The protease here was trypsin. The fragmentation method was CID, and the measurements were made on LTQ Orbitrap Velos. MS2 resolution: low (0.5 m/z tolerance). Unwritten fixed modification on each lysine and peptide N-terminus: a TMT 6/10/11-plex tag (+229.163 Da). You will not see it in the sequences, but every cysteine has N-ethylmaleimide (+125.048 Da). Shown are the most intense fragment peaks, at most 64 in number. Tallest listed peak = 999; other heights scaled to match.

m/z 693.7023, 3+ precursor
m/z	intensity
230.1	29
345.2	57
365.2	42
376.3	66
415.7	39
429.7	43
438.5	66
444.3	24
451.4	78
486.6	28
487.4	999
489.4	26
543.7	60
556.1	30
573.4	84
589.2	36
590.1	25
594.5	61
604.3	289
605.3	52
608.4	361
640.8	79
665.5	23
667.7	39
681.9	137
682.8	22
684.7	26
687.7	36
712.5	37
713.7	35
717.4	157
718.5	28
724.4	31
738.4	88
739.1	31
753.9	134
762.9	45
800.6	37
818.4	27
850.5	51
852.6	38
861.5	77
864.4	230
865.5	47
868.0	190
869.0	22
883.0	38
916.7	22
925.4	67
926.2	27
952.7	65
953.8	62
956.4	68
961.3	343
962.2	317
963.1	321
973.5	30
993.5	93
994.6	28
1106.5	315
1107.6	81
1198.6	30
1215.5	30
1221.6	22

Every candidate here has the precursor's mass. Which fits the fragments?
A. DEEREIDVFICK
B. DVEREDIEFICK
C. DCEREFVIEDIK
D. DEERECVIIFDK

Select B (DVEREDIEFICK). Matched b and y ions by option: 14 for A, 23 for B, 11 for C and 9 for D.

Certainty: 0.99
Interpreted peaks: 376.3 -> y(1), 604.3 -> y(2), 717.4 -> y(3), 864.4 -> y(4), 993.5 -> y(5), 1106.5 -> y(6), 1221.6 -> y(7), 753.9 -> y(9)^2+, 818.4 -> y(10)^2+, 868.0 -> y(11)^2+, 345.2 -> b(1), 444.3 -> b(2), 573.4 -> b(3), 365.2 -> b(4)^2+, 429.7 -> b(5)^2+, 973.5 -> b(6), 487.4 -> b(6)^2+, 1215.5 -> b(8), 608.4 -> b(8)^2+, 681.9 -> b(9)^2+, 738.4 -> b(10)^2+, 852.6 -> b(11)^2+, 956.4 -> b(6)-NH3, 1198.6 -> b(8)-NH3, 605.3 -> y(2) isotope, 718.5 -> y(3) isotope, 865.5 -> y(4) isotope, 994.6 -> y(5) isotope, 1107.6 -> y(6) isotope